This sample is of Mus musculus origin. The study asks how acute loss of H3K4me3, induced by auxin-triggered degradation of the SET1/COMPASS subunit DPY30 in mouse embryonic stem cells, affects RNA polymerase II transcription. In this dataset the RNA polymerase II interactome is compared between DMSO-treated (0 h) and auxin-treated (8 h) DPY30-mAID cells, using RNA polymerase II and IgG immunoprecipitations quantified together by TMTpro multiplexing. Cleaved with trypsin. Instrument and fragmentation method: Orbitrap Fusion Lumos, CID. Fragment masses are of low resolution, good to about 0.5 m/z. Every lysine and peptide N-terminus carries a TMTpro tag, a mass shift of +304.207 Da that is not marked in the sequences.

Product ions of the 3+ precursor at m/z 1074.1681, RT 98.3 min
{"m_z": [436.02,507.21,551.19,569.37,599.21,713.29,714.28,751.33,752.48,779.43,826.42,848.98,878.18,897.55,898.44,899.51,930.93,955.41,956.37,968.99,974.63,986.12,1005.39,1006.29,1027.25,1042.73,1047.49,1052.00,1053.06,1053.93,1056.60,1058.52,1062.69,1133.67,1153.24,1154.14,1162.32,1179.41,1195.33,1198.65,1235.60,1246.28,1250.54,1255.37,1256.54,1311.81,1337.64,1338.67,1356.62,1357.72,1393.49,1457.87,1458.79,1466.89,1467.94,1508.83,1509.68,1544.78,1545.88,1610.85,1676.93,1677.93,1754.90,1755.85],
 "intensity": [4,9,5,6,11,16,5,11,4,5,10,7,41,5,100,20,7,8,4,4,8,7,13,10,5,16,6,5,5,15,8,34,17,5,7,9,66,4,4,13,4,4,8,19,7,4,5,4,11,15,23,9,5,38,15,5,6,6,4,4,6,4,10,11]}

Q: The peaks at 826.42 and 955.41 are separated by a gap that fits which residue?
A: The two peaks differ by 128.99; this matches glutamate (E), residue mass 129.04.

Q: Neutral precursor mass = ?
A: The m/z less the proton mass (1.00728), all multiplied by 3, is 3219.482 Da.

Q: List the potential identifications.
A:
1) SDPFM[+15.9949]PPSASEPLSTTWNELNYM[+15.9949]GGR (prob. 0.99)

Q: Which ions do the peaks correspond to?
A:
b(5) 898.44
y(21)^2+ 1162.32
y(15)^2+ 878.18
b(23)^2+ 1466.89
b(22)^2+ 1393.49
b(5) iso1 899.51
y(10) 1255.37
y(6) 713.29
y(24)^2+ 1357.72
b(4) 751.33
y(5) 599.21
y(15) iso1 1755.85
y(11) 1356.62
y(7) 826.42
y(15) 1754.90
b(2) 507.21
b(23)-H2O^2+ or y(12) 1457.87
y(8) 955.41
b(9) 1250.54
b(16)-H2O^2+ 974.63
y(10) iso1 1256.54
y(17)^2+ 986.12
y(13) 1544.78
b(13) 1676.93
y(6) iso1 714.28
b(10) 1337.64
b(18)^2+ 1133.67
y(22)^2+ 1235.60
b(4) iso1 752.48
y(4) 436.02
b(21)^2+ 1311.81
b(13) iso1 1677.93
y(8) iso1 956.37
y(13) iso1 1545.88
b(8) 1179.41